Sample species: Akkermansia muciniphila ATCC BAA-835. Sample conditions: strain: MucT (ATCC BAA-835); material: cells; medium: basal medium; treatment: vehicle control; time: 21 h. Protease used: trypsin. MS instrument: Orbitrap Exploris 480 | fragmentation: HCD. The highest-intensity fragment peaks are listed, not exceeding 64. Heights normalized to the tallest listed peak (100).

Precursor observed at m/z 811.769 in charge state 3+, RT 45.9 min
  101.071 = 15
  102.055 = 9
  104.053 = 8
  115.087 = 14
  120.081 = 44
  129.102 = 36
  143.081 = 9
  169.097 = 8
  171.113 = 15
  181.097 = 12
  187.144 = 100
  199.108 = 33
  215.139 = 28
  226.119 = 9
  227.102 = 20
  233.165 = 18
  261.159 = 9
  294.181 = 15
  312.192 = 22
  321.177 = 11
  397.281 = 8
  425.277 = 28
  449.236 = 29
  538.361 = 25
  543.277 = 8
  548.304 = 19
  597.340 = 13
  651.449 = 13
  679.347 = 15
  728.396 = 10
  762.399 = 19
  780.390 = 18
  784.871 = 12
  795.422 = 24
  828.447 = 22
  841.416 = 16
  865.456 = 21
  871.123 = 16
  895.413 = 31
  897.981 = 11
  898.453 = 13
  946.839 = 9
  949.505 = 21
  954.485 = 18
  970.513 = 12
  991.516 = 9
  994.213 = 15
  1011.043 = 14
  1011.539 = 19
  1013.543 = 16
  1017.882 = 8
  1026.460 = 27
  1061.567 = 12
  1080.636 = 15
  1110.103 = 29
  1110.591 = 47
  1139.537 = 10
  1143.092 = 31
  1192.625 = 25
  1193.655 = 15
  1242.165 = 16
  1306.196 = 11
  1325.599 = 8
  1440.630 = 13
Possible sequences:
1) TIPTLLIIKDGEIMDTMVGASSK [99%]
Mods: none
Formula: C106H185N25O35S2
Monoisotopic mass: 2432.2906 Da
Share of listed intensity explained: 48%
Protein: Thioredoxin (Amuc_0691, B2UPZ3)
Protein's organism: Akkermansia muciniphila
Measured neutral mass: 2432.285 Da
Interpreted peaks: {"102.06": "immonium E", "104.05": "immonium M", "129.10": "y1-H2O", "187.14": "a2", "215.14": "b2", "294.18": "b3-H2O", "312.19": "b3", "321.18": "y3", "425.28": "int(IPTL)", "449.24": "y5", "538.36": "int(PTLLI)", "548.30": "y6", "651.45": "int(PTLLII)", "679.35": "y7", "780.39": "y8", "784.87": "y15++", "841.42": "y16++", "895.41": "y9", "954.49": "y18++", "1011.04": "y19++", "1011.54": "y19++ isotope", "1026.46": "y10", "1061.57": "y20++", "1110.10": "y21++", "1139.54": "y11", "1325.60": "y13", "1440.63": "y14"}